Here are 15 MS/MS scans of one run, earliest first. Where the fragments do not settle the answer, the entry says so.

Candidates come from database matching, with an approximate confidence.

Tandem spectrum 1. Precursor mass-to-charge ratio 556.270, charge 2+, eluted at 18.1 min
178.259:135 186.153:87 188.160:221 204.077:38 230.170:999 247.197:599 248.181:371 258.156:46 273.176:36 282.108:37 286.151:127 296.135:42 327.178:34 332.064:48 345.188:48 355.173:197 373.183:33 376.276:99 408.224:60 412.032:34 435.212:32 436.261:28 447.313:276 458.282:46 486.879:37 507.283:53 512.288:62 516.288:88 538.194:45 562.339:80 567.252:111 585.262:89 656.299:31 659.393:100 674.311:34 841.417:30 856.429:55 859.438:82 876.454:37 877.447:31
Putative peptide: [+42.0106]-SRS[+79.9663]PDAK[+229.1629]
Confidence: confident, 98%
Close rivals: none in contention
Formula: C40[13C]4H76N12[15N]O18P
Cleavages seen: 5 of 6
Residues the ladder does not order: S1-R2
Peak assignments:
230.17: whole tag
258.16: a2
286.15: b2
355.17: b3-98
376.28: y1
447.31: y2
507.28: p-98(2+)
562.34: y3
567.25: b5-98
659.39: y4

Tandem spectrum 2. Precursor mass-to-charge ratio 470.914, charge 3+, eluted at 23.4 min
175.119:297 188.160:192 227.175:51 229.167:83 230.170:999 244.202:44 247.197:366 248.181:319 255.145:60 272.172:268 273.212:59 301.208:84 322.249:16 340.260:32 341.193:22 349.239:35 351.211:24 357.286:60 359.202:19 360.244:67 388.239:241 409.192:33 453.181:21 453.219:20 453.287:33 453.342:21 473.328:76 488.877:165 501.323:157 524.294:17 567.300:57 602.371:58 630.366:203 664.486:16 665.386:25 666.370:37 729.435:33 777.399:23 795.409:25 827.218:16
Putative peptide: [+229.1629]-ASLEVSRS[+79.9663]PR
Confidence: tentative, 60%
Close rivals: [+229.1629]-ASLEVS[+79.9663]RSPR [doubtful, 35%]
These differ only in where the modification sits.
Peak assignments for the first candidate:
175.12: y1
230.17: whole tag
255.15: y2-17
272.17: y2
273.21: a1
301.21: b1
341.19: y3-98
360.24: a2
388.24: b2
473.33: a3
501.32: b3
602.37: a4
630.37: b4
729.44: b5

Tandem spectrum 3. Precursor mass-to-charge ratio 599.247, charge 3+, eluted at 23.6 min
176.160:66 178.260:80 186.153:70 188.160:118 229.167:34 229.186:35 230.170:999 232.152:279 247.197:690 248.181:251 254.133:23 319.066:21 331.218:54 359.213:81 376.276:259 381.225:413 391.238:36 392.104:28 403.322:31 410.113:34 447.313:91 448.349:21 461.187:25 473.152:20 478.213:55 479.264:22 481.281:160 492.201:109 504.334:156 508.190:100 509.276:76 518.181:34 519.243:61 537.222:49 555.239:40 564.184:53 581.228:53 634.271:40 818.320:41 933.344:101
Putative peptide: [+229.1629]-EC[+57.0215]DS[+79.9663]DDNM[+15.9949]GAK[+229.1629]
Confidence: confident, 99%
Close rivals: none in contention
Formula: C61[13C]8H113N16[15N]2O31PS2
Cleavages seen: 6 of 10
Residues the ladder does not order: S4-M8
Peak assignments:
230.17: whole tag
331.22: a1
359.21: b1
376.28: y1
447.31: y2
504.33: y3
519.24: b2
634.27: b3
818.32: b5-98
933.34: b6-98

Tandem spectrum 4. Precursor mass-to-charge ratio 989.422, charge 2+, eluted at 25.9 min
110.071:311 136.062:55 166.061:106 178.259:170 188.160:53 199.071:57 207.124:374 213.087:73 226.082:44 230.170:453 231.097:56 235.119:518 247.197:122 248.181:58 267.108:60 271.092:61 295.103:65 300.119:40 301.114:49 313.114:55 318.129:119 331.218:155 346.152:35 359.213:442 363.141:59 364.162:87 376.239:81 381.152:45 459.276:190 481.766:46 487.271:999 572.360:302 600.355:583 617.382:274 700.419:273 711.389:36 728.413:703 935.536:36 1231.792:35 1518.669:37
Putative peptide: [+229.1629]-EQLQPHENGEGNS[+79.9663]ET
Confidence: fairly confident, 90%
Close rivals: none in contention
Formula: C74[13C]4H122N22[15N]O35P
Cleavages seen: 4 of 14
Residues the ladder does not order: P5-T15
Peak assignments:
110.07: Imm-H
207.12: internal PH-28
230.17: whole tag
231.10: y2-18
235.12: internal PH
267.11: internal HE
301.11: internal ENG
318.13: y3-98
331.22: a1
346.15: internal PHE-18
359.21: b1
363.14: internal HEN-18
364.16: internal PHE
381.15: internal HEN
459.28: a2
487.27: b2
572.36: a3
600.36: b3
700.42: a4
711.39: b4-17
728.41: b4

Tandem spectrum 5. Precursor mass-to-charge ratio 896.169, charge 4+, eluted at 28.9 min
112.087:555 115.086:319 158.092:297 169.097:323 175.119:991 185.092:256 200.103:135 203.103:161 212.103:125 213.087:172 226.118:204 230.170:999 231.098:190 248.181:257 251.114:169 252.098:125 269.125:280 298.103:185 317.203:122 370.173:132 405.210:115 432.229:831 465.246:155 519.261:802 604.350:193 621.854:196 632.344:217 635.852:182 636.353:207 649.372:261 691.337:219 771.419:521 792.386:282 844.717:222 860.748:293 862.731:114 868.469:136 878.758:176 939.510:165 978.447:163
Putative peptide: [+229.1629]-SDSIRPALNSPVERPSS[+79.9663]DQEEGETSAQTER
Confidence: doubtful, 30%
Close rivals: [+229.1629]-SDSIRPALNSPVERPS[+79.9663]SDQEEGETSAQTER [doubtful, 30%]; [+229.1629]-SDSIRPALNS[+79.9663]PVERPSSDQEEGETSAQTER [doubtful, 30%]
These differ only in where the modification sits.
Peak assignments for the first candidate:
112.09: Imm-R-17
158.09: y1-17
169.10: internal PA
175.12: y1
185.09: internal SP
200.10: internal AQ
203.10: internal ET-28
213.09: internal ET-18
230.17: whole tag
231.10: internal ET
317.20: b1
405.21: y3
432.23: b2
519.26: b3
604.35: a4
632.34: b4
635.85: b10(2+)
636.35: b10(2+) isotope
691.34: y6
771.42: b5-17
792.39: y7
868.47: b6-17
939.51: b7-17
978.45: y9

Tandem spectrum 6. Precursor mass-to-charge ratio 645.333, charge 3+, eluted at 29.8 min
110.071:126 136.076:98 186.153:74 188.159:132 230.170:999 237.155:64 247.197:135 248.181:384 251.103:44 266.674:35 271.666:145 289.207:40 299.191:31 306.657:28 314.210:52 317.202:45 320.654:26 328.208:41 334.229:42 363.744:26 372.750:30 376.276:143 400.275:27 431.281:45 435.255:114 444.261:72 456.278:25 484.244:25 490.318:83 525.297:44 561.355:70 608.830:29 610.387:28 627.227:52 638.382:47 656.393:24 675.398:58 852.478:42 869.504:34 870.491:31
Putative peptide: [+229.1629]-SRS[+79.9663]LVDYENANK[+229.1629]
Confidence: confident, 98%
Close rivals: none in contention
Formula: C74[13C]8H135N20[15N]2O29P
Cleavages seen: 8 of 11
Residues the ladder does not order: L4-D6, Y7-E8
Peak assignments:
136.08: Imm-Y
230.17: whole tag
237.16: b2(2+)
271.67: b3-98(2+)
289.21: a1
317.20: b1
320.65: b3(2+)
328.21: b4-98(2+)
376.28: y1
435.26: b6-98(2+)
456.28: b2-17
484.24: b6(2+)
490.32: y2
561.36: y3
675.40: y4
869.50: b6-98

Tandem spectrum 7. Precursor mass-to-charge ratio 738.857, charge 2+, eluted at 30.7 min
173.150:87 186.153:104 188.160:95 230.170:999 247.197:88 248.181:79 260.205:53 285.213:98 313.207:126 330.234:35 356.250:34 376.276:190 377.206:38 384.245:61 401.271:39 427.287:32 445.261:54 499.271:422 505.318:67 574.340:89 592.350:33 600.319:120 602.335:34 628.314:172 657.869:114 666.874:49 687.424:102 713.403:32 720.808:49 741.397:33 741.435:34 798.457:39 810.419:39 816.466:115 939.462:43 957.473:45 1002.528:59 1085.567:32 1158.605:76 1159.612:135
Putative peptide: [+229.1629]-M[+15.9949]ADELS[+79.9663]EK[+229.1629]
Confidence: confident, 99%
Close rivals: none in contention
Formula: C53[13C]8H104N11[15N]2O24PS
Cleavages seen: 3 of 7
Residues the ladder does not order: A2-S6
Peak assignments:
230.17: whole tag
376.28: y1
377.21: b1
384.25: b2-64
499.27: b3-64
505.32: y2
574.34: y3-98
628.31: b4-64
687.42: y4-98
741.40: b5-64
816.47: y5-98
1002.53: y7-98

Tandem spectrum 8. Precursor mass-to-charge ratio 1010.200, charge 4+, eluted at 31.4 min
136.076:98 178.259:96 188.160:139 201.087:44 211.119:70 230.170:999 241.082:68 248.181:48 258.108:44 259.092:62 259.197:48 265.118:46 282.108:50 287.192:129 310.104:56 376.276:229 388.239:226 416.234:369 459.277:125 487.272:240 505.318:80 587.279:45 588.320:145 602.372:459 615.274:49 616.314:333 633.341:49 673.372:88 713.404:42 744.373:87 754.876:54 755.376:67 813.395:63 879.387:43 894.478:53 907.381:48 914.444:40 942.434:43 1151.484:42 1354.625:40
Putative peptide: [+229.1629]-GEAEQS[+79.9663]EEEADEEDK[+229.1629]AEDAREEEYEPEK[+229.1629]
Confidence: fairly confident, 90%
Close rivals: none in contention
Formula: C155[13C]12H257N37[15N]3O73P
Cleavages seen: 10 of 27
Residues the ladder does not order: S6-D18, A19-E23, Y24-E25
Peak assignments:
136.08: Imm-Y
201.09: internal EA
230.17: whole tag
241.08: internal EE-18
258.11: internal EQ
259.09: internal EE
259.20: a1
287.19: b1
376.28: y1
388.24: a2
416.23: b2
459.28: a3
487.27: b3
505.32: y2
588.32: a4
602.37: y3
616.31: b4
673.37: internal EDK[+229.1629]A
713.40: y4-18
744.37: b5
754.88: y10(2+)
755.38: y10(2+) isotope
813.40: b6-98
894.48: y5
942.43: b7-98

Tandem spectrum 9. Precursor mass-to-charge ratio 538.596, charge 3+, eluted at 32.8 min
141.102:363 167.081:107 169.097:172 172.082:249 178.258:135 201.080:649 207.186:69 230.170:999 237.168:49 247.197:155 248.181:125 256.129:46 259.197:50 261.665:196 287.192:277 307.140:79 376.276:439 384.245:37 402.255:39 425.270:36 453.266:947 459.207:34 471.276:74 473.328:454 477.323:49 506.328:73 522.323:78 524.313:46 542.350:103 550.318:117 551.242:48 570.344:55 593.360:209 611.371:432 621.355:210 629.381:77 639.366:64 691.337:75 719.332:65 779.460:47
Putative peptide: [+229.1629]-GPS[+79.9663]PAPASS[+79.9663]PK[+229.1629]
Confidence: fairly confident, 85%
Close rivals: [+229.1629]-GPS[+79.9663]PAPAS[+79.9663]SPK[+229.1629] [doubtful, 10%]
These differ only in where the modification sits.
Formula: C59[13C]8H112N14[15N]2O25P2
Cleavages seen: 6 of 10
Residues the ladder does not order: P4-A5, P6-S9
Peak assignments for the first candidate:
230.17: whole tag
237.17: y2(2+)
256.13: internal PAS
259.20: a1
287.19: b1
376.28: y1
384.25: b2
453.27: b3-98
473.33: y2
542.35: y3-98
550.32: b4-98
551.24: b3
621.36: b5-98
629.38: y4-98
691.34: a5
719.33: b5

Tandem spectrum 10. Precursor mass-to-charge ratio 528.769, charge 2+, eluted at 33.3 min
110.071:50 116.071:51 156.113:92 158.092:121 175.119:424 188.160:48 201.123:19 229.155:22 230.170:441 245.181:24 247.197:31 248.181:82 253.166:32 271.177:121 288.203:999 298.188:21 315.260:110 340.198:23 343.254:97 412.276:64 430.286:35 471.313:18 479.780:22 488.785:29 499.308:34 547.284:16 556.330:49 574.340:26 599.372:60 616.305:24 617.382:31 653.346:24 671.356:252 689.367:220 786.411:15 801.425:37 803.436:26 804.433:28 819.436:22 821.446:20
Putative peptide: [+229.1629]-LS[+79.9663]SGDLR
Confidence: leaning, 75%
Close rivals: [+229.1629]-LSS[+79.9663]GDLR [doubtful, 25%]
These differ only in where the modification sits.
Peak assignments for the first candidate:
158.09: y1-17
175.12: y1
230.17: whole tag
271.18: y2-17
288.20: y2
315.26: a1
343.25: b1
412.28: b2-98
479.78: p-98(2+)
499.31: b3-98
547.28: y5
556.33: b4-98
616.31: y6-98
671.36: b5-98

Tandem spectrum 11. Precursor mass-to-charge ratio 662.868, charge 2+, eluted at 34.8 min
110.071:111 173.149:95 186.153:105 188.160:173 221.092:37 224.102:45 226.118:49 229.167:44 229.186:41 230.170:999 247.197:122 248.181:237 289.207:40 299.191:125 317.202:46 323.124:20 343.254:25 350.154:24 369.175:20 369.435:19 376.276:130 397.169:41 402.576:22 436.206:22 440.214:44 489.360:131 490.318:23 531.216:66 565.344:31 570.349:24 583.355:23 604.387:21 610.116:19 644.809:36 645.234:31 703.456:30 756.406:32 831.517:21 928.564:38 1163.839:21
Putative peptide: [+229.1629]-S[+79.9663]PQVDIK[+229.1629]
Confidence: fairly confident, 90%
Close rivals: none in contention
Formula: C50[13C]8H100N11[15N]2O19P
Cleavages seen: 6 of 6
Residues the ladder does not order: none
Peak assignments:
230.17: whole tag
369.18: a1
376.28: y1
397.17: b1
489.36: y2
604.39: y3
703.46: y4
831.52: y5
928.56: y6

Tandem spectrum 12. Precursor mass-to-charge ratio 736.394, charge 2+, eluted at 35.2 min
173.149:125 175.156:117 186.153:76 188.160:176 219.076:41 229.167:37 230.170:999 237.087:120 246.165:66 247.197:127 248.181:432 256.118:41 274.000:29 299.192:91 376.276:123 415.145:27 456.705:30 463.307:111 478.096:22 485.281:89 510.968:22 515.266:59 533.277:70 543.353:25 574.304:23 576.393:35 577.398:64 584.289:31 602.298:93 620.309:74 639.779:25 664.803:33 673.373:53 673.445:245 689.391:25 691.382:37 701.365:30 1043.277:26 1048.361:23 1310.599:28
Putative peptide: [+229.1629]-STDS[+79.9663]VPISK[+229.1629]
Confidence: leaning, 80%
Close rivals: [+229.1629]-S[+79.9663]TDSVPISK[+229.1629] [doubtful, 20%]
These differ only in where the modification sits.
Peak assignments for the first candidate:
230.17: whole tag
376.28: y1
463.31: y2
515.27: b3-18
533.28: b3
576.39: y3
602.30: b4-98
673.45: y4
701.37: b5-98

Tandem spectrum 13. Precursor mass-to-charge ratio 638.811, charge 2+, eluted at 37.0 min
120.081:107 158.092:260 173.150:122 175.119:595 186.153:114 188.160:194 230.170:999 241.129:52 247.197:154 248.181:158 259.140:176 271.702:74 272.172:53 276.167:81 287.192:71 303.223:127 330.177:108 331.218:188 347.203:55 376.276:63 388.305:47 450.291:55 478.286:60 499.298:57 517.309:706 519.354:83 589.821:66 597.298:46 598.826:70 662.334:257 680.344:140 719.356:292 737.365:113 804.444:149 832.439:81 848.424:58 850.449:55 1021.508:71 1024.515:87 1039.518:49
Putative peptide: [+229.1629]-TFS[+79.9663]DGLATR
Confidence: confident, 99%
Close rivals: none in contention
Formula: C49[13C]4H87N13[15N]O20P
Cleavages seen: 6 of 8
Residues the ladder does not order: S3-D4, G5-L6
Peak assignments:
120.08: Imm-F
158.09: y1-17
175.12: y1
230.17: whole tag
259.14: y2-17
276.17: y2
303.22: a1
330.18: y3-17
331.22: b1
347.20: y3
450.29: a2
478.29: b2
499.30: y5-18
517.31: y5
589.82: p-98(2+)
662.33: b4-98
719.36: b5-98
832.44: b6-98
848.42: y8-98

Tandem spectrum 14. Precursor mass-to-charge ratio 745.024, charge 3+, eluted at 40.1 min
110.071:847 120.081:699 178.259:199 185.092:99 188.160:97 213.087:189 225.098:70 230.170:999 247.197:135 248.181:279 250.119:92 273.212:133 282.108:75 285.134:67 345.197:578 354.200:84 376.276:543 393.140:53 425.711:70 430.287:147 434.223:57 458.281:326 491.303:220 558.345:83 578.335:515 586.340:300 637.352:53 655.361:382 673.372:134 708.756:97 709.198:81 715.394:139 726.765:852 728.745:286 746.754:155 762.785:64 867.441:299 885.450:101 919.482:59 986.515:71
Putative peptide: [+229.1629]-DLQS[+79.9663]PDFTTGFHSDK[+229.1629]
Confidence: doubtful, 35%
Close rivals: [+229.1629]-DLQSPDFT[+79.9663]TGFHSDK[+229.1629] [doubtful, 35%]; [+229.1629]-DLQSPDFTT[+79.9663]GFHSDK[+229.1629] [doubtful, 30%]
These differ only in where the modification sits.
Peak assignments for the first candidate:
110.07: Imm-H
120.08: Imm-F
185.09: internal PD-28
213.09: internal PD
225.10: internal HS
230.17: whole tag
285.13: internal FH
345.20: b1
376.28: y1
430.29: a2
458.28: b2
491.30: y2
558.35: a3
578.34: y3
586.34: b3
655.36: b4-98
715.39: y4
867.44: b6-98
919.48: y6

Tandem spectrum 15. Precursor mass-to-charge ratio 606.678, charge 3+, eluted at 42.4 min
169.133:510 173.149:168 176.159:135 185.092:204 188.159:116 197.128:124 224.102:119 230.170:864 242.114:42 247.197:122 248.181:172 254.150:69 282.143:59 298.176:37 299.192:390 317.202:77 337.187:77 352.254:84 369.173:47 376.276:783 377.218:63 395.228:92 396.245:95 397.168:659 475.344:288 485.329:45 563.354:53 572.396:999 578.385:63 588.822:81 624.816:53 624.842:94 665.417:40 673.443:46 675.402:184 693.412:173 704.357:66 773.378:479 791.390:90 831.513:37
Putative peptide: [+229.1629]-S[+79.9663]PPLSPVGTTPVK[+229.1629]
Confidence: confident, 98%
Close rivals: none in contention
Formula: C74[13C]8H139N16[15N]2O25P
Cleavages seen: 8 of 12
Residues the ladder does not order: P2-L4, P6-V7, G8-T9
Peak assignments:
169.13: internal PV-28
185.09: internal SP
197.13: internal PV
230.17: whole tag
254.15: internal PVG
298.18: internal PLS
369.17: a1
376.28: y1
395.23: internal PPLS
396.25: b2-98
397.17: b1
475.34: y2
572.40: y3
673.44: y4
693.41: b5-98
704.36: b4
773.38: b5-18
791.39: b5
831.51: y6

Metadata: Taxon: Homo sapiens. The study asks how the orphan receptor GPR146 shapes protein abundance and phosphorylation signalling in human SGBS preadipocytes. Control and GPR146 knockdown cells (three replicates each) were multiplexed with TMT6plex and analysed as total proteome input and as TiO2-enriched phosphopeptides, each fractionated by high-pH reversed phase. Conditions of this sample: strain: SGBS; material: preadipocyte cells; extract: TiO2-enriched phosphopeptides; multiplexed conditions: control and GPR146 knockdown, 3 replicates each. The digestion used trypsin. Instrument: Orbitrap Fusion Lumos, HCD.